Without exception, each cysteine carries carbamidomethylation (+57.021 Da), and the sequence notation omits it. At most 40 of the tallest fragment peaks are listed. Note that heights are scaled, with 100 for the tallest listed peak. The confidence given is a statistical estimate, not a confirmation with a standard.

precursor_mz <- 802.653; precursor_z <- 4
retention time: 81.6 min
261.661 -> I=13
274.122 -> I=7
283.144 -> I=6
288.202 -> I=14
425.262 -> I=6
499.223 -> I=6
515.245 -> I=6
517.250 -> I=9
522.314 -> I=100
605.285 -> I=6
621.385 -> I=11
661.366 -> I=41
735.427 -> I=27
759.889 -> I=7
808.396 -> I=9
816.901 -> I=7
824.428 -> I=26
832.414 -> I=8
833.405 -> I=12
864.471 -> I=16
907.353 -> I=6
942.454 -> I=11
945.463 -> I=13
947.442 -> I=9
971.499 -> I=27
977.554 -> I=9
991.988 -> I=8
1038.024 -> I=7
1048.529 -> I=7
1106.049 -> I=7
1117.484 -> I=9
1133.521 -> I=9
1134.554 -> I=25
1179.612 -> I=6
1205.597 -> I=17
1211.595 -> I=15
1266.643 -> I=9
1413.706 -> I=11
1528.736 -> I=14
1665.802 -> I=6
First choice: EGIHAQQKEPMIGVNQELAYFYPELFR, highly likely
Mods: none
Molecular formula: C147H219N37O42S
Theoretical neutral mass: 3206.5859 Da
Bonds covered: 7 of 26
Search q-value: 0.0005
Protein: Alpha-S1-casein (CSN1S1, P02662)
Precursor neutral mass: 3206.583 Da
Order not shown by the fragments: E1-V14, N15-E17, P23-R27
Annotated peaks: 661.37 is y5, 971.50 is y7, 824.43 is y6, 1134.55 is y8, 1205.60 is y9, 945.46 is b17++, 808.40 is b15-NH3++, 759.89 is b14++

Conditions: The specimen is from Homo sapiens. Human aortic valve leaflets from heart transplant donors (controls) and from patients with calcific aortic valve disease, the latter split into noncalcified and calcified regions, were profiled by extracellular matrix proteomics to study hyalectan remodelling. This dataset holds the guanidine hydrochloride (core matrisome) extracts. Digestion of the proteins employed trypsin. Instrument used: Q Exactive HF. Fragmentation used: HCD.